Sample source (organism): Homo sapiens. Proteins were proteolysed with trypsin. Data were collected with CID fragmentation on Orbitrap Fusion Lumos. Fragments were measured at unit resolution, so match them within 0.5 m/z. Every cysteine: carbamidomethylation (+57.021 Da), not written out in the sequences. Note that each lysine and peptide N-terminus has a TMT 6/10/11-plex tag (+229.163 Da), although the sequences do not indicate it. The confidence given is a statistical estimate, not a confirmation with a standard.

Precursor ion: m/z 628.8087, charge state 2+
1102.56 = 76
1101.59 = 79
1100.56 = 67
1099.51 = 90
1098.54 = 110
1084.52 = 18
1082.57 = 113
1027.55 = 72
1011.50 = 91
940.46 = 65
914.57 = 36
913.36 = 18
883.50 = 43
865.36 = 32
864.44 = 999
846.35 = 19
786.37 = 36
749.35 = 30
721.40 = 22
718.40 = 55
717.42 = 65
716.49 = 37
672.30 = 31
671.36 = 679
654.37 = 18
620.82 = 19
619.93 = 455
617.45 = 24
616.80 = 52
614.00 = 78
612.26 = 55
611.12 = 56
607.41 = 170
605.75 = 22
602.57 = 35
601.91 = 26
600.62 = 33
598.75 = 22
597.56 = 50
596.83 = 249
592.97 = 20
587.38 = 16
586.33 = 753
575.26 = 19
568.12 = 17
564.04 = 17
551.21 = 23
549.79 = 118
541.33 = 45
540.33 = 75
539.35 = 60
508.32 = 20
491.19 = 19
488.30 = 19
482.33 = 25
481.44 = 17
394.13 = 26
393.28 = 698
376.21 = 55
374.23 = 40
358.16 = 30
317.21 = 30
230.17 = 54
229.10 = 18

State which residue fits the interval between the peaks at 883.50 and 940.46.
The gap is 56.96, which matches glycine (G), residue mass 57.02.

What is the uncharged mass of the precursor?
1255.603 Da, where the mass equals 2 times (m/z − 1.00728).

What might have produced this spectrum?
- SGPDYDFAR | very high

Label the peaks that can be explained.
| m/z | ion |
|---|---|
| 317.21 | b1 |
| 374.23 | b2 |
| 376.21 | y3-NH3 |
| 393.28 | y3 |
| 394.13 | y3 iso1 |
| 586.33 | b4 |
| 587.38 | b4 iso1 |
| 619.93 | precursor-H2O²⁺ |
| 671.36 | y5 |
| 672.30 | y5 iso1 |
| 721.40 | a5 |
| 749.35 | b5 |
| 786.37 | y6 |
| 864.44 | b6 |
| 883.50 | y7 |
| 940.46 | y8 |
| 1011.50 | b7 |
| 1082.57 | b8 |

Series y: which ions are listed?
y3, y5, y6, y7 and y8.

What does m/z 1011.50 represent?
The peak at m/z 1011.50 is assigned to b7, which represents the first 7 residues (SGPDYDF), charge 1+.

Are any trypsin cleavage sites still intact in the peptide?
Zero missed sites.

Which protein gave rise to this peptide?
Required for excision 1-B domain-containing protein (REX1BD, Q96EN9), residues 91 to 99.